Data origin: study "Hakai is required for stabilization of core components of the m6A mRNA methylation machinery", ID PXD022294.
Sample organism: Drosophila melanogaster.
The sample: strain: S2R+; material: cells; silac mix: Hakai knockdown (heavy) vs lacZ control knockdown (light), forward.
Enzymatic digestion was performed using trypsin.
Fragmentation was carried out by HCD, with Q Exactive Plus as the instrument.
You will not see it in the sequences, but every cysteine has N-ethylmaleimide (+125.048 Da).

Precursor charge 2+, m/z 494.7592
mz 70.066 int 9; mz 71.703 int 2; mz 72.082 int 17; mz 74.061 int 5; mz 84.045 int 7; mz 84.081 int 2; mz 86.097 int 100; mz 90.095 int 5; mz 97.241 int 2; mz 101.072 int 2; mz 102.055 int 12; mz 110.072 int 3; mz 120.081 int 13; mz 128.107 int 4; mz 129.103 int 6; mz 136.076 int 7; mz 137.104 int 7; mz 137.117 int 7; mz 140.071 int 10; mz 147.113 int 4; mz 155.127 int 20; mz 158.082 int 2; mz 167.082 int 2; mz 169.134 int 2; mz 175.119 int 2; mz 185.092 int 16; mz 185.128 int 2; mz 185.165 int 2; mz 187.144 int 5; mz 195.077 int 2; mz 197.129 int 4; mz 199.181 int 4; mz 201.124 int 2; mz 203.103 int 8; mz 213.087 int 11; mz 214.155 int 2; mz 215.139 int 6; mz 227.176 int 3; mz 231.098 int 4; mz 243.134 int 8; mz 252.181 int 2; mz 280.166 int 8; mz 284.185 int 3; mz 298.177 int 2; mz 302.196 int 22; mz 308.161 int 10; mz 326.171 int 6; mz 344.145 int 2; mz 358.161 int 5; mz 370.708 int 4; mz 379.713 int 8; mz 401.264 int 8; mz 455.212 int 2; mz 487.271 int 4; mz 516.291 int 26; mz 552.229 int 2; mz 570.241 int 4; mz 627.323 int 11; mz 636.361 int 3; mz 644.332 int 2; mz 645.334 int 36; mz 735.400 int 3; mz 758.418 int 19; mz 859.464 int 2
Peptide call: ETLEDVFK[+8.0142], probability 99%
Modified residues: a heavy SILAC label on K8 | Formula: C38[13C]6H69N7[15N]2O16 | Mass error: +3.5 ppm | Bond coverage: 7 of 7 | Order not fixed by the main ion series: none
Fragment assignments:
m/z 86.097: L/I immonium
m/z 645.334: y5
m/z 516.291: y4
m/z 302.196: y2
m/z 155.127: y1
m/z 758.418: y6
m/z 72.082: V immonium
m/z 120.081: F immonium
m/z 102.055: a1
m/z 213.087: b2-H2O
m/z 627.323: y5-H2O
m/z 203.103: a2
m/z 243.134: int. LE
m/z 379.713: y6(2+)
m/z 401.264: y3
m/z 84.045: E-H2O immonium
m/z 137.117: y1-H2O
m/z 215.139: int. TL
m/z 326.171: b3-H2O
m/z 74.061: T immonium
m/z 187.144: int. TL-CO
m/z 358.161: int. LED
m/z 197.129: int. TL-H2O
m/z 231.098: b2
m/z 370.708: y6-H2O(2+)
m/z 570.241: b5-H2O
m/z 284.185: y2-H2O
m/z 455.212: b4-H2O
m/z 344.145: int. EDV
m/z 859.464: y7